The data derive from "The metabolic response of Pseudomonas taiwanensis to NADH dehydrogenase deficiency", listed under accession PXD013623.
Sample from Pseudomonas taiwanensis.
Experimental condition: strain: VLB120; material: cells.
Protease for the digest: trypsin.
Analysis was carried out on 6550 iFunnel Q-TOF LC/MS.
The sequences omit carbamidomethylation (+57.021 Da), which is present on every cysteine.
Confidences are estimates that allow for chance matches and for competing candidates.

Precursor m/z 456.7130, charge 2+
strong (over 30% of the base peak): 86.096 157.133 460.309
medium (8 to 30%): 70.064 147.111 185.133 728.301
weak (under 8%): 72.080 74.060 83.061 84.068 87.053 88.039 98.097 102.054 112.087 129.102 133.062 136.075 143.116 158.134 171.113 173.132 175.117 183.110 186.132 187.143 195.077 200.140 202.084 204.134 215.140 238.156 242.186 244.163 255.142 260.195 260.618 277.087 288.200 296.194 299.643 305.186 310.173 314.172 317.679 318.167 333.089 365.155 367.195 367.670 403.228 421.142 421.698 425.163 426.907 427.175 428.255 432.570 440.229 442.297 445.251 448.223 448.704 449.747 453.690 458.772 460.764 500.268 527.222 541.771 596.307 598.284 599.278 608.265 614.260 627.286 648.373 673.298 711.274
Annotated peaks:
147.111 → y1 +K
310.173 → y2 +Y
367.195 → y3 +G
527.222 → y4 +C
614.260 → y5 +S
728.301 → y6 +N
129.102 → y1-18
711.274 → y6-17
157.133 → a2
86.096 → Imm-L/I
87.053 → Imm-N
136.075 → Imm-Y
Interpretation: ALNSCGYK (prob. 99%)
Formula: C38H61N11O13S | Explained intensity: 32% | Bond coverage: 6 of 7 | Protein match: Small ribosomal subunit protein uS11 (rpsK, A0A7L9GI46) | Location: 99-106 | Protein's organism: Pseudomonas taiwanensis